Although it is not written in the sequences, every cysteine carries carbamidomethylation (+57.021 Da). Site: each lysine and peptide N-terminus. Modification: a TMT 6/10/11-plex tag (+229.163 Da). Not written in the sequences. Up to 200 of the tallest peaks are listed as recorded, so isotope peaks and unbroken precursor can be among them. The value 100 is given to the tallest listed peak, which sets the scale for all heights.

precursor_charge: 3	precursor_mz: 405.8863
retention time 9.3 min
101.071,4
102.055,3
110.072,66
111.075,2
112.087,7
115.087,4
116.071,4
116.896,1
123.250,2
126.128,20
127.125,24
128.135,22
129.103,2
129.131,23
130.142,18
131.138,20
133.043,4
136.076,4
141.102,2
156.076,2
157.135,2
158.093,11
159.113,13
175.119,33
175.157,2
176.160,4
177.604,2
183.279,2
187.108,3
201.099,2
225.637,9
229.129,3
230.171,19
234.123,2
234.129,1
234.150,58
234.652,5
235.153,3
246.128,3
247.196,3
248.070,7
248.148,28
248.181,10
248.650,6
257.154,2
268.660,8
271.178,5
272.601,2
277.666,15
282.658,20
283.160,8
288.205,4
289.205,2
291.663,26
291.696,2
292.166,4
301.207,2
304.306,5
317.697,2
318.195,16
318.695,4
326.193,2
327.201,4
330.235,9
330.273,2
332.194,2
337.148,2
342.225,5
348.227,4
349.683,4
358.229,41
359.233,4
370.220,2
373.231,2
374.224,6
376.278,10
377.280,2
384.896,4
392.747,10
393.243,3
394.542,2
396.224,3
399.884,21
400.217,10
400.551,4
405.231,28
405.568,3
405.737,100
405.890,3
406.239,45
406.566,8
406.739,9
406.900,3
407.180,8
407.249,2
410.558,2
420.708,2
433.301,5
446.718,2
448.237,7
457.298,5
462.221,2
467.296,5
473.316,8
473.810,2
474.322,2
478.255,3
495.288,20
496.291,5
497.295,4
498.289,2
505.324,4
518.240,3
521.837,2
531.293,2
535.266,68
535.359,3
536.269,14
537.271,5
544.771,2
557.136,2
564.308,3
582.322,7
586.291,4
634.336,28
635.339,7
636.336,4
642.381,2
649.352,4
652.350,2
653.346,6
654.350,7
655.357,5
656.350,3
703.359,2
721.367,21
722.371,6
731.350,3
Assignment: QHSVSCIR, very high
Error: -1.8 ppm | Bond coverage: 7 of 7 | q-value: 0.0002
Labelled peaks: 101.071 imm. Q, 110.072 imm. H, 111.075 imm. H iso1, 112.087 imm. R-NH3, 126.128 reporter, 127.125 reporter, 128.135 reporter, 129.131 reporter, 130.142 reporter, 131.138 reporter, 133.043 imm. C(cam), 158.093 y1-NH3, 159.113 int SV-CO, 175.119 y1, 187.108 int SV, 230.171 cleaved tag, 248.070 int SC, 248.148 b2++, 248.650 b2++ iso1, 271.178 y2-NH3, 282.658 b3-H2O++, 283.160 b3-H2O++ iso1, 288.205 y2, 291.663 b3++, 292.166 b3++ iso1, 330.235 a1, 332.194 b4-H2O++, 358.229 b1, 359.233 b1 iso1, 399.884 precursor-H2O+++, 400.217 precursor-H2O+++ iso1, 400.551 precursor-H2O+++ iso2, 405.890 precursor+++, 420.708 y7-H2O++, 448.237 y3, 467.296 a2, 495.288 b2, 496.291 b2 iso1, 518.240 y4-NH3, 535.266 y4, 536.269 y4 iso1, 537.271 y4 iso2, 564.308 b3-H2O, 582.322 b3, 634.336 y5, 635.339 y5 iso1, 636.336 y5 iso2, 703.359 y6-H2O, 721.367 y6, 722.371 y6 iso1

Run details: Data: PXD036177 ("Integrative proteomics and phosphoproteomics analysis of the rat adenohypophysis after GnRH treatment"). The biological material was derived from Rattus norvegicus. Sample conditions: material: adenohypophysis; multiplexed conditions: negative control and GnRH (gonadorelin) treated. Digestion was done with trypsin. The fragmentation method was HCD, and the measurements were made on Q Exactive HF.